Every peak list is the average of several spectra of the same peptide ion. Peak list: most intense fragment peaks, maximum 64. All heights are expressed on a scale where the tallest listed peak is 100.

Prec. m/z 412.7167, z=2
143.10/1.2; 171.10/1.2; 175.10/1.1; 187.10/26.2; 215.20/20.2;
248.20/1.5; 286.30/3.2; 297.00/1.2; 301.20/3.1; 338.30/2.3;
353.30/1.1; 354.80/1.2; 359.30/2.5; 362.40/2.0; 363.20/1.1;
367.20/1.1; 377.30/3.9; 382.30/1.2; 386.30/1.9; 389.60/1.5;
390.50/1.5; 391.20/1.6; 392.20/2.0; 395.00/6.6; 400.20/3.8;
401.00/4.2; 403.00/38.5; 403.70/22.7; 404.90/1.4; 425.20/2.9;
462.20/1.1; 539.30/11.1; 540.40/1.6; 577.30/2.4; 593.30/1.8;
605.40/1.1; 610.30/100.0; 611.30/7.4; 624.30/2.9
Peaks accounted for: 338.30 y2; 425.20 y3; 539.30 y4; 610.30 y5; 215.20 b2; 286.30 b3; 400.20 b4; 187.10 a2; 403.70 prec-H2O^2+; 540.40 y4 M+1; 611.30 y5 M+1
Peptide: TLANSYR, confident, 99%
From protein: Pentafunctional AROM polypeptide (aro1, Q9P7R0)
Protein positions: 1447-1453
Species: Schizosaccharomyces pombe
Order not fixed by the main ion series: T1-L2, Y6-R7

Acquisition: Taxon: Schizosaccharomyces pombe. Fragmented by CID. Fragment masses are of low resolution, good to about 0.5 m/z.